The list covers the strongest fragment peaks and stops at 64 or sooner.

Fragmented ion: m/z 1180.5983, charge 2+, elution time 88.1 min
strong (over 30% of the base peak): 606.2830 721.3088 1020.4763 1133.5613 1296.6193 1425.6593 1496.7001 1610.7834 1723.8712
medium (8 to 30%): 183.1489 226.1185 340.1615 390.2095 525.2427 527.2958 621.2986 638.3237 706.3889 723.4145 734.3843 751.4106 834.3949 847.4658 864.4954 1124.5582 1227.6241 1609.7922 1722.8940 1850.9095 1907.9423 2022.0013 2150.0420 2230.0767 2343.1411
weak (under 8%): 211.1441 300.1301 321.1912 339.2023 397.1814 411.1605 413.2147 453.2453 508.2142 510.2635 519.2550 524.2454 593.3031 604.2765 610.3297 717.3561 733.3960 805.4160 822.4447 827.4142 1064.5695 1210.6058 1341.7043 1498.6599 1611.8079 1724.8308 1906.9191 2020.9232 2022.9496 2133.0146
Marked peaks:
* 183.15 = a2
* 211.14 = b2
* 226.12 = int(PQ)
* 300.13 = int(QNG)
* 321.19 = b3-H2O
* 339.20 = b3
* 340.16 = int(PQN)
* 390.21 = y4
* 397.18 = int(PQNG)
* 413.21 = int(NGQL)
* 453.25 = b4
* 510.26 = b5
* 519.26 = y5
* 525.24 = int(PQNGQ)
* 606.28 = y6
* 610.33 = a6
* 621.30 = b6-NH3
* 638.32 = b6
* 721.31 = y7
* 723.41 = a7
* 733.40 = b7-H2O
* 734.38 = b7-NH3
* 751.41 = b7
* 834.39 = y8
* 847.47 = b8-NH3
* 864.50 = b8
* 1020.48 = y9
* 1064.57 = b10
* 1133.56 = y10
* 1210.61 = b11-NH3
* 1227.62 = b11
* 1296.62 = y11
* 1425.66 = y12
* 1496.70 = y13
* 1609.79 = y14
* 1722.89 = y15
* 1850.91 = y16
* 1907.94 = y17
* 2022.00 = y18
* 2133.01 = y19-NH3
* 2150.04 = y19
* 2230.08 = y20-NH3
Best hit: LPQNGQLIAEYIWIDSEGGTR (confidence 99%)
Chemical formula: C105H162N28O34
Precursor error: +0.5 ppm
Explained intensity: 77%
Protein's organism: Sordaria macrospora
Precursor neutral mass: 2359.182 Da
Residues whose order the peaks leave open: L1-P2, G18-R21

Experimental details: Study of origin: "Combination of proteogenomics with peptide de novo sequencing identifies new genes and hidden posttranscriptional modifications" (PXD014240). The material is from Sordaria macrospora. Recorded for this sample: strain: R19027 (wild type); genotype: wild type; genome: PRJNA391581; material: mycelium; time: 7 days; medium: BMM liquid medium; method: trypsin digestion, pH 8. Digestion was done with trypsin.